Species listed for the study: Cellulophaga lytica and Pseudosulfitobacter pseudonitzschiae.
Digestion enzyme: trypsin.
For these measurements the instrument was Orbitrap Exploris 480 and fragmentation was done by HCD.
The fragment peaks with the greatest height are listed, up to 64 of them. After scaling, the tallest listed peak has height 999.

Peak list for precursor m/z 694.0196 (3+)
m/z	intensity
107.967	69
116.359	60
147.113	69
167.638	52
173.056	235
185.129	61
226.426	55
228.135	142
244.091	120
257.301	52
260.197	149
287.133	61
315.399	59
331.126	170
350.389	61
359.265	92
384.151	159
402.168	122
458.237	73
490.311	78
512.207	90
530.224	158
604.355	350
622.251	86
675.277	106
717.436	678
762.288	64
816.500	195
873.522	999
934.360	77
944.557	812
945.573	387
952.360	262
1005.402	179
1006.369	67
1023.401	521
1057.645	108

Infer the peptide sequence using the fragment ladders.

At charge 3+, a precursor m/z of 694.0196 gives a neutral mass of 2079.037 Da.

We read the y series from the C-terminus, starting from water plus a proton (19.018):
y1 147.113: +128.095 = K
y2 260.197: +113.084 = L/I
y3 359.265: +99.068 = V
y4 490.311: +131.046 = M
y5 604.355: +114.044 = N
y6 717.436: +113.081 = L/I
y7 816.500: +99.064 = V
y8 873.522: +57.022 = G
y9 944.557: +71.035 = A
y10 1057.645: +113.088 = L/I
MH+ exceeds the last y ion by 1022.40, corresponding to a gap that this step does not resolve

b series, read from the N-terminus, starting from a proton (1.007):
b2 173.056: +172.049 = a gap consistent with D + G
b3 244.091: +71.035 = A
b4 331.126: +87.035 = S
b5 402.168: +71.042 = A
b6 530.224: +128.056 = Q
b? 952.360: +422.136 = a gap that this step does not resolve
b? 1023.401: +71.041 = A

The steps fix [172.049 Da]ASAQ[422.136 Da]ALAGVLNMVLK, where a mass stands for residues that they leave open. L = Leu or Ile.

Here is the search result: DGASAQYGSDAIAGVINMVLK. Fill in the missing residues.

DG accounts for the 172.049 gap (calc. 172.048).
YGSD accounts for the 422.136 gap (calc. 422.144).
The whole peptide comes to 2079.031 Da, against 2079.037 measured.

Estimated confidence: 99%
Assigned peaks: 147.113: y1 | 260.197: y2 | 359.265: y3 | 490.311: y4 | 604.355: y5 | 717.436: y6 | 816.500: y7 | 873.522: y8 | 944.557: y9 | 1057.645: y10 | 173.056: b2 | 244.091: b3 | 331.126: b4 | 402.168: b5 | 530.224: b6 | 952.360: b10 | 1023.401: b11 | 384.151: b5-H2O | 512.207: b6-H2O | 675.277: b7-H2O | 934.360: b10-H2O | 1005.402: b11-H2O | 1006.369: b11-NH3 | 185.129: int. AI | 228.135: int. IN | 287.133: int. SAQ